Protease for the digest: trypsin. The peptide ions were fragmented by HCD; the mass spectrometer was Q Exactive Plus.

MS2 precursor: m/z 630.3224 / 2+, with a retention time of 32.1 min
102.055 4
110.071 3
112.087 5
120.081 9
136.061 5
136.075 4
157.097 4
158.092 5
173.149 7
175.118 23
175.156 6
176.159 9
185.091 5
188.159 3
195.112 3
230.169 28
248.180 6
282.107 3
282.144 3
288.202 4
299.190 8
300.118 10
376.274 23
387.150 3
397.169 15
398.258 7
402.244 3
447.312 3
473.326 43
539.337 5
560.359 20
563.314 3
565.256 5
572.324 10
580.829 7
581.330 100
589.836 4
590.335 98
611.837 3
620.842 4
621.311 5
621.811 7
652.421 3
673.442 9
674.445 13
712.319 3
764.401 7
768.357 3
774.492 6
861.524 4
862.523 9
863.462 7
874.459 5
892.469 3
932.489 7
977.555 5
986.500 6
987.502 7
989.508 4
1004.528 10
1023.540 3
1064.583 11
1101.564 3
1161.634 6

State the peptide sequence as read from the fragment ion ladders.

The precursor is at m/z 630.3224, its charge is 2+, and its neutral mass is 1258.630 Da.

y-ion ladder, read starting at the C-terminus, from H2O plus a proton (19.018):
y1 175.118: +156.100 = R
y2 288.202: +113.084 = L/I
y3 402.244: +114.042 = N
y ion 764.401: +362.157 = an open gap
y ion 863.462: +99.061 = V
Last y ion to MH+: 396.18 = S(+79.97) with the terminal +229.16

The steps fix (+229.16)-S(+79.97)V[gap 362.157]NLR, where a mass stands for residues that they leave open. L stands for leucine or isoleucine, which have the same mass.

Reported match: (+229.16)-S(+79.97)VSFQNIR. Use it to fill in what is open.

Gap 362.157 -> SFQ (362.159)
The peptide's calculated mass is 1258.627 Da.

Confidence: 99%
Peak identities: prec-H3PO4^2 (581.33), cleaved tag (230.17), y1 (175.12), b1 (397.17), immonium F (120.08), y6 (764.40), b2-H3PO4 (398.26), y7 (863.46), prec-NH3^2 (621.81), b6-H3PO4 (874.46), b3-H2O (565.26), prec-H2O^2 (621.31), immonium R-NH3 (112.09), y1-NH3 (158.09), y2 (288.20), y3 (402.24), b4-H2O (712.32)